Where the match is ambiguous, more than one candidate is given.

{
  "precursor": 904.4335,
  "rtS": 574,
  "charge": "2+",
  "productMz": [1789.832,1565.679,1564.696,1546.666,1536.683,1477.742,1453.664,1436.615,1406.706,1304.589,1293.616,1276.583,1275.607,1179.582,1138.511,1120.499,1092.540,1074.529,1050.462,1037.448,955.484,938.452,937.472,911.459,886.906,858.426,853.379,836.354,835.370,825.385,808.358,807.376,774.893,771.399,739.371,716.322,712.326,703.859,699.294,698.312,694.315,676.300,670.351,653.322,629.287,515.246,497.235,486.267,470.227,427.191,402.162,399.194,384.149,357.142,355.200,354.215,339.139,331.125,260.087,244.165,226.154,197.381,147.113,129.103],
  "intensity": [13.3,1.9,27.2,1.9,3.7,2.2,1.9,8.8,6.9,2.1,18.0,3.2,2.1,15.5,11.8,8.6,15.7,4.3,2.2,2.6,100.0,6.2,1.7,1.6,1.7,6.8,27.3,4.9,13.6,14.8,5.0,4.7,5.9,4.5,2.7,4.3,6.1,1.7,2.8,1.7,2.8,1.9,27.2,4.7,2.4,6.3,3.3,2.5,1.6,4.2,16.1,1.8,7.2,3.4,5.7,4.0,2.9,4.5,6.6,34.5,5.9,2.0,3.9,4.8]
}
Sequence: SGDAALNSHPSTPSNQPK, 99%
Mods: none
Elemental formula: C74H118N24O29
Precursor error: +1.5 ppm
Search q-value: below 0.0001
Source protein: Peroxin/Ferlin domain-containing protein (SMACR_12096, A0A8S9A2A7)
Location: 9-26
Organism: Sordaria macrospora
Precursor neutral mass: 1806.852 Da
Marked peaks: y1-H2O = 129.103, y1 = 147.113, y2-H2O = 226.154, y2 = 244.165, b3 = 260.087, b4 = 331.125, int NSH = 339.139, y3-H2O = 354.215, y3-NH3 = 355.200, b5-H2O = 384.149, b5 = 402.162, b9++ = 427.191, int PSTPS = 470.227, y4 = 486.267, b6-H2O = 497.235, b6 = 515.246, b7 = 629.287, y6-NH3 = 653.322, y6 = 670.351, b8-H2O = 698.312, b8-NH3 = 699.294, y13++ = 703.859, b8 = 716.322, y14++ = 739.371, y7 = 771.399, y15++ = 774.893, a9 = 825.385, b9-H2O = 835.370, b9-NH3 = 836.354, b9 = 853.379, y8 = 858.426, y9-H2O = 937.472, y9-NH3 = 938.452, y9 = 955.484, y10-H2O = 1074.529, y10 = 1092.540, b12-H2O = 1120.499, b12 = 1138.511, y11 = 1179.582, y12-H2O = 1275.607, y12-NH3 = 1276.583, y12 = 1293.616, b14-H2O = 1304.589, y13 = 1406.706, y14 = 1477.742, b16 = 1564.696

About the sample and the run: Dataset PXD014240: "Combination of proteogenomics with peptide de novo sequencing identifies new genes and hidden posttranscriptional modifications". The sample was taken from Sordaria macrospora. Sample conditions: strain: R19027 (wild type); genotype: wild type; genome: PRJNA391581; material: mycelium; time: 7 days; medium: BMM liquid medium; method: trypsin digestion, pH 8. The proteins were cleaved with trypsin.